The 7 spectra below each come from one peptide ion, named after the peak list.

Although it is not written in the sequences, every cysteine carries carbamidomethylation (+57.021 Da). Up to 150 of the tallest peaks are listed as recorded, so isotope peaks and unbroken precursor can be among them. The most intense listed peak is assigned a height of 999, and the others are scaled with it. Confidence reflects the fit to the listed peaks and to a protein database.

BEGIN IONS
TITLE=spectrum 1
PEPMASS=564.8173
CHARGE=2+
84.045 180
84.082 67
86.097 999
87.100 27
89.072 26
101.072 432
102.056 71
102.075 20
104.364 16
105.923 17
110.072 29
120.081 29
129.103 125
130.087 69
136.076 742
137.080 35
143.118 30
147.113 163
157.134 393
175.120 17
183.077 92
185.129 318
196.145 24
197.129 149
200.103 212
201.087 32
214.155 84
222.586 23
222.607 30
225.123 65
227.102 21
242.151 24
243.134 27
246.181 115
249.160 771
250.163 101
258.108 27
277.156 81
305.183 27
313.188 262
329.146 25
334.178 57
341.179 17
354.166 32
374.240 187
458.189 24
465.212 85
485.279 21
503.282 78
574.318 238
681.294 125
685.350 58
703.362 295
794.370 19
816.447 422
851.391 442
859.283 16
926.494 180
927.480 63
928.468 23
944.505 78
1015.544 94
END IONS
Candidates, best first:
1. IAQLEAEGAVK (99%)
Monoisotopic mass: 1127.6186 Da
Precursor mass error: +1.2 ppm
Intensity explained: 65%
Species: Verticillium dahliae
Residues the ladder does not order: G8-A9
Annotated peaks:
- 86.097: immonium L/I
- 101.072: immonium Q
- 816.447: y8
- 157.134: a2
- 185.129: b2
- 703.362: y7
- 313.188: b3
- 574.318: y6
- 200.103: internal AQ
- 374.240: y4
- 926.494: y9-H2O
- 84.045: immonium E-H2O
- 147.113: y1
- 129.103: y1-H2O
- 246.181: y2
- 1015.544: y10
- 183.077: internal EA-H2O
- 214.155: internal QL-CO
- 944.505: y9
- 503.282: y5
- 102.056: immonium E
- 130.087: y1-NH3
- 84.082: immonium K-NH3
- 225.123: internal LE-H2O
- 927.480: y9-NH3
- 685.350: y7-H2O
- 201.087: internal EA
- 87.100: immonium L/I 13C
- 243.134: internal LE
- 258.108: internal AEG
- 329.146: internal AEGA
- 242.151: internal QL
- 102.075: immonium Q 13C

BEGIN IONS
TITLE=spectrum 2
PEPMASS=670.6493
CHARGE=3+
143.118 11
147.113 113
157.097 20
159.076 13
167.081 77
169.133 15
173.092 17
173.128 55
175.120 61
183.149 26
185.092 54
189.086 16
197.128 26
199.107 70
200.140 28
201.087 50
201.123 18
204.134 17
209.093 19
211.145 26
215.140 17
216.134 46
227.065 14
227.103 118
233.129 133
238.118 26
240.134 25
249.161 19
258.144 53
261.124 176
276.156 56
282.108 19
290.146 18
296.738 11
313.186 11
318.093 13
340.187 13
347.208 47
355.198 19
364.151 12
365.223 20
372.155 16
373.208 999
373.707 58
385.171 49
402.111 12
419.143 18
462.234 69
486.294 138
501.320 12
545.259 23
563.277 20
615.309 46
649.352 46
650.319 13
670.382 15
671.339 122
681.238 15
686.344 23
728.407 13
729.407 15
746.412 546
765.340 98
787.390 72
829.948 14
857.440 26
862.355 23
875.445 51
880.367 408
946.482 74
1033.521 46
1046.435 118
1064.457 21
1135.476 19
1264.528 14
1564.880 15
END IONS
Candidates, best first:
1. KAFDTSDDPSAEPYLPEK (99%)
Monoisotopic mass: 2008.9266 Da
Precursor mass error: -0.2 ppm
Intensity explained: 82%
Species: Verticillium dahliae
Residues the ladder does not order: K1-A2
Annotated peaks:
- 373.208: y3
- 746.412: y6
- 880.367: b8
- 261.124: internal PY
- 486.294: y4
- 233.129: internal PY-CO
- 227.103: internal EP
- 1046.435: b10-H2O
- 147.113: y1
- 765.340: b7
- 167.081: internal PS-H2O
- 946.482: y8
- 199.107: internal EP-CO
- 462.234: b4
- 276.156: y2
- 185.092: internal PS
- 258.144: y2-H2O
- 875.445: y7
- 201.087: internal AE
- 385.171: internal PSAE
- 347.208: b3
- 1033.521: y9
- 649.352: y5
- 200.140: b2
- 211.145: internal LP
- 857.440: y7-H2O
- 183.149: internal LP-CO
- 862.355: b8-H2O
- 1064.457: b10
- 563.277: b5
- 157.097: internal PS-CO
- 355.198: y3-H2O
- 1135.476: b11
- 209.093: internal EP-H2O
- 419.143: internal DTSD
- 173.092: internal AE-CO
- 189.086: internal TS
- 1264.528: b12
- 159.076: internal SA
- 728.407: y6-H2O
- 650.319: b6
- 318.093: internal SDD
- 340.187: internal LPE
- 364.151: internal FDT

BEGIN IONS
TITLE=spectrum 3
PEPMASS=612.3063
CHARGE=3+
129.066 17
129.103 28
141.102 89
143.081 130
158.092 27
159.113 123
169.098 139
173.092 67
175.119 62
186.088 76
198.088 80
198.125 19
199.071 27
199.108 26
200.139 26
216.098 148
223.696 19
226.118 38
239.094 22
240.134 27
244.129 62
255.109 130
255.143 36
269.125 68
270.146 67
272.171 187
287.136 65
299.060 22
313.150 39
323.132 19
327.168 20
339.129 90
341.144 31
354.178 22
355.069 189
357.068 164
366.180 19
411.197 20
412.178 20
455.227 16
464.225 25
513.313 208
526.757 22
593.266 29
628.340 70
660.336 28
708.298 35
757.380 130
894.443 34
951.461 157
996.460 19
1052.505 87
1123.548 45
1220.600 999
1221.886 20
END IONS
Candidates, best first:
1. AATNASVPATGHEDQIPR (99%)
Monoisotopic mass: 1833.8969 Da
Precursor mass error: +0.1 ppm
Intensity explained: 75%
Species: Verticillium dahliae
Residues the ladder does not order: N4-S6, Q15-I16
Annotated peaks:
- 1220.600: y11
- 513.313: y4
- 272.171: y2
- 951.461: y8
- 216.098: internal TN
- 169.098: internal PA
- 143.081: b2
- 757.380: y6
- 141.102: internal PA-CO
- 1052.505: y9
- 198.088: internal TN-H2O
- 186.088: internal NA
- 628.340: y5
- 269.125: internal ATN-H2O
- 173.092: internal AT
- 270.146: internal PAT
- 287.136: internal ATN
- 244.129: b3
- 175.119: y1
- 1123.548: y10
- 226.118: b3-H2O
- 255.143: y2-NH3
- 894.443: y7
- 341.144: b4-NH3
- 593.266: internal PATGHE
- 660.336: y12++
- 158.092: y1-NH3
- 464.225: internal PATGH
- 526.757: y9++
- 327.168: internal PATG
- 412.178: b5-NH3
- 411.197: b5-H2O

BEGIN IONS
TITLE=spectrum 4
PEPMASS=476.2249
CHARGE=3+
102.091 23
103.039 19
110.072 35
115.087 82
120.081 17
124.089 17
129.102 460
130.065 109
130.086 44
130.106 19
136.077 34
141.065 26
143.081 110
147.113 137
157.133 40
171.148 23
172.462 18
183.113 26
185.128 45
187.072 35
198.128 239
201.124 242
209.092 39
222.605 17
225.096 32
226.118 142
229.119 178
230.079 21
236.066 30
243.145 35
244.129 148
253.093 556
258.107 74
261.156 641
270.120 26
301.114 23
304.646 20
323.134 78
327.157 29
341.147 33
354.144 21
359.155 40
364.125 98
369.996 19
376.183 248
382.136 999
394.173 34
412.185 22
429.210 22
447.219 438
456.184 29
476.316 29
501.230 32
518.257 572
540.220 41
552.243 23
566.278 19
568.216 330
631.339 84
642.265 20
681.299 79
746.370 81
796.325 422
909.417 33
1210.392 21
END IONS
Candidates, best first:
1. DHEWIDLAADNK (99%)
Monoisotopic mass: 1425.6525 Da
Precursor mass error: +0.3 ppm
Intensity explained: 85%
Species: Verticillium dahliae
Residues the ladder does not order: D1-H2
Annotated peaks:
- 382.136: b3
- 261.156: y2
- 518.257: y5
- 253.093: b2
- 129.102: y1-H2O
- 447.219: y4
- 796.325: b6
- 568.216: b4
- 376.183: y3
- 201.124: internal ID-CO
- 229.119: internal ID
- 244.129: y2-NH3
- 147.113: y1
- 143.081: internal AA
- 364.125: b3-H2O
- 631.339: y6
- 115.087: internal AA-CO
- 746.370: y7
- 681.299: b5
- 258.107: internal AAD
- 185.128: internal LA
- 130.086: y1-NH3
- 540.220: a4
- 157.133: internal LA-CO
- 359.155: y3-NH3
- 243.145: y2-H2O
- 187.072: internal AD
- 110.072: immonium H
- 909.417: b7
- 501.230: y5-NH3
- 225.096: a2
- 301.114: internal ADN
- 429.210: y4-H2O
- 230.079: internal DN
- 354.144: a3
- 130.106: y1-H2O 13C

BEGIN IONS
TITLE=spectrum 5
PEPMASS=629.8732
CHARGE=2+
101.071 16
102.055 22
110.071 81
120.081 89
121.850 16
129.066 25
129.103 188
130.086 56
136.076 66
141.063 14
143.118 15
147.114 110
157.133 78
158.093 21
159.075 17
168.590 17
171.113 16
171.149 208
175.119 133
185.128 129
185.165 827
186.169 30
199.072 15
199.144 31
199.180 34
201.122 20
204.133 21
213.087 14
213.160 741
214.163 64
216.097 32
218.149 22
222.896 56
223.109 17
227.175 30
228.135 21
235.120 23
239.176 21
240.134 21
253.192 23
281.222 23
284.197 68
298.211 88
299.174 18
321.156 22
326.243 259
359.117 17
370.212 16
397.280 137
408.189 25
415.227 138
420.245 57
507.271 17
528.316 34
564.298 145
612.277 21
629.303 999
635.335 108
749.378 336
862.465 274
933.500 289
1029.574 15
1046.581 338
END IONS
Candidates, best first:
1. VILAINAGSSSVK (99%)
Monoisotopic mass: 1257.7293 Da
Precursor mass error: +2.1 ppm
Intensity explained: 65%
Residues the ladder does not order: V1-I2, G8-S9, S10-V12
Annotated peaks:
- 185.165: a2
- 213.160: b2
- 1046.581: y11
- 749.378: y8
- 933.500: y10
- 862.465: y9
- 326.243: b3
- 129.103: y1-H2O
- 564.298: y6
- 397.280: b4
- 185.128: internal LA
- 147.114: y1
- 635.335: y7
- 298.211: internal ILA
- 157.133: internal LA-CO
- 214.163: b2 13C
- 420.245: y4
- 130.086: y1-NH3
- 199.180: internal IL-CO
- 216.097: internal AGS
- 186.169: a2 13C
- 227.175: internal IL
- 129.066: internal AG
- 228.135: internal IN
- 299.174: internal AIN
- 101.071: internal AG-CO

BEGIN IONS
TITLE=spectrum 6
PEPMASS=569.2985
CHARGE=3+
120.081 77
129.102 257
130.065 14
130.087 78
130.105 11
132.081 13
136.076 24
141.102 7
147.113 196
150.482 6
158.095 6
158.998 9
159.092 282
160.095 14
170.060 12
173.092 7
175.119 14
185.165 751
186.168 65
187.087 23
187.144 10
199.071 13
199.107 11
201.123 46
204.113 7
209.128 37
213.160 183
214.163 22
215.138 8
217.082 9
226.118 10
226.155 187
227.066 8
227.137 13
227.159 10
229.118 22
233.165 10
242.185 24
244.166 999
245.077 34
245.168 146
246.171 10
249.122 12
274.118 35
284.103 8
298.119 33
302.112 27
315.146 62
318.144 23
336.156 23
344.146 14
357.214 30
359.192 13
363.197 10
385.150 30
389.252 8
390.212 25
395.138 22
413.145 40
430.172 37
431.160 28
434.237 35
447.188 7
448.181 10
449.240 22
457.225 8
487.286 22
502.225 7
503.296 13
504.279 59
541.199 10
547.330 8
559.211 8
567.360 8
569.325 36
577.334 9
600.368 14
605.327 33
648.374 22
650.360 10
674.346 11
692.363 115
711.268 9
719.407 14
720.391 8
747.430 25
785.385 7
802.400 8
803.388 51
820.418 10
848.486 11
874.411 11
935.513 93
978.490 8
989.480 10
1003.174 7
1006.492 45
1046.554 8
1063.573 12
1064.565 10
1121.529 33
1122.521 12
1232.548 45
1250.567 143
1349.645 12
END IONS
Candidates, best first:
1. LVEDWQSTFLKDPK (99%)
Monoisotopic mass: 1704.8723 Da
Precursor mass error: +0.8 ppm
Intensity explained: 77%
Residues the ladder does not order: L1-V2, E3-D4
Annotated peaks:
- 244.166: y2
- 185.165: a2
- 159.092: immonium W
- 129.102: y1-H2O
- 147.113: y1
- 226.155: y2-H2O
- 213.160: b2
- 245.168: y2 13C
- 935.513: y8
- 130.087: y1-NH3
- 120.081: immonium F
- 186.168: a2 13C
- 315.146: internal WQ
- 504.279: internal FLKD
- 201.123: internal VE-CO
- 430.172: internal DWQ
- 274.118: internal DW-CO
- 245.077: internal ED
- 357.214: internal LKD
- 302.112: internal DW
- 747.430: y6
- 242.185: internal LK
- 336.156: internal STF
- 318.144: internal STF-H2O
- 214.163: b2 13C
- 229.118: internal VE
- 449.240: internal STFL
- 487.286: y4
- 600.368: y5
- 344.146: internal VED
- 160.095: immonium W 13C
- 359.192: y3
- 227.137: y2-NH3
- 249.122: internal TF
- 1063.573: y9
- 848.486: y7
- 674.346: b11++
- 130.105: y1-H2O 13C
- 227.159: y2-H2O 13C
- 246.171: y2 13C2
- 217.082: internal ED-CO
- 1046.554: y9-NH3
- 559.211: internal EDWQ
- 227.066: internal ED-H2O
- 457.225: b4
- 389.252: internal FLK

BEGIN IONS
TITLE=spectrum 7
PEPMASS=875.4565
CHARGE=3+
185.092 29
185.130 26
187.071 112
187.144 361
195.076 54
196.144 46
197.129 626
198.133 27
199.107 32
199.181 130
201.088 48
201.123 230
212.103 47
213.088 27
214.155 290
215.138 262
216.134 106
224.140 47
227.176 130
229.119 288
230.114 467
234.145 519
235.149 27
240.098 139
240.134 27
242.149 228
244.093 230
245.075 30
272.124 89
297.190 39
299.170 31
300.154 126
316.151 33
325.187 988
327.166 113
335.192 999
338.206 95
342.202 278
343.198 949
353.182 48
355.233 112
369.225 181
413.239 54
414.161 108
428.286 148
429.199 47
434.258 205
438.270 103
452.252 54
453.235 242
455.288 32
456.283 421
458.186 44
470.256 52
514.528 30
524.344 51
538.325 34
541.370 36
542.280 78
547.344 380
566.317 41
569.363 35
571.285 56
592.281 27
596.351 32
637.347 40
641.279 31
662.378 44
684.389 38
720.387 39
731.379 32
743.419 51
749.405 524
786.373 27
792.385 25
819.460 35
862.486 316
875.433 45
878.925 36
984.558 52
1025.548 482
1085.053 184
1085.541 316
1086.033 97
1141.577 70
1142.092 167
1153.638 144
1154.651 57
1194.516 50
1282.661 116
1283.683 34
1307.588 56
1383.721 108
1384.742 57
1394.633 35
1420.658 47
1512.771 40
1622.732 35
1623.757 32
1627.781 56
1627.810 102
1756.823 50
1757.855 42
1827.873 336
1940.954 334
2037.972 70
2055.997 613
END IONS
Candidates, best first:
1. LTQLLDLAEDETEKYISDLVTSK (99%)
Monoisotopic mass: 2623.3480 Da
Precursor mass error: -0.1 ppm
Intensity explained: 78%
Species: Verticillium dahliae
Residues the ladder does not order: L1-T2, S22-K23
Annotated peaks:
- 335.192: y3
- 325.187: b3-H2O
- 343.198: b3
- 197.129: b2-H2O
- 2055.997: y18
- 749.405: y7
- 234.145: y2
- 1025.548: y9
- 230.114: internal TQ
- 456.283: b4
- 547.344: y5
- 187.144: a2
- 1827.873: y16
- 1940.954: y17
- 862.486: y8
- 214.155: internal QL-CO
- 229.119: internal LD
- 342.202: internal LLD
- 215.138: b2
- 201.123: internal IS
- 242.149: internal QL
- 434.258: y4
- 1085.053: y19++
- 428.286: a4
- 1153.638: y10
- 199.181: internal LL-CO
- 227.176: internal LL
- 300.154: internal DLA
- 1282.661: y11
- 355.233: internal QLL
- 1383.721: y12
- 216.134: y2-H2O
- 438.270: b4-H2O
- 1627.810: y14
- 2037.972: y18-H2O
- 1141.577: y20++
- 413.239: internal LDLA
- 470.256: internal QLLD
- 1756.823: y15
- 201.088: internal AE
- 429.199: internal DLAE
- 212.103: internal TQ-H2O
- 662.378: y6
- 1512.771: y13
- 684.389: b6
- 541.370: a5
- 878.925: y15++
- 569.363: b5
- 316.151: internal ISD
- 455.288: internal LLDL
- 731.379: y7-H2O
- 245.075: internal ED
- 235.149: y2 13C
- 198.133: b2-H2O 13C
- 185.130: internal LA

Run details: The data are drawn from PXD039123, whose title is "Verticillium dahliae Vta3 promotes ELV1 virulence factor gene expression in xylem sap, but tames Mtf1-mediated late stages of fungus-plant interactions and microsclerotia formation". The sample originates from Verticillium dahliae JR2. The study examines how the transcription factor Vta3 of the tomato wilt fungus Verticillium dahliae controls virulence genes and the regulator Mtf1. For proteomics, GFP-Trap pull-downs from the wild type, a free-GFP strain and a Vta3-GFP strain tested whether Mtf1 co-purifies with Vta3. Proteolytic enzyme: trypsin. Run on Q Exactive HF. Fragment m/z values are singly charged equivalents where a charge could be assigned, and as recorded otherwise.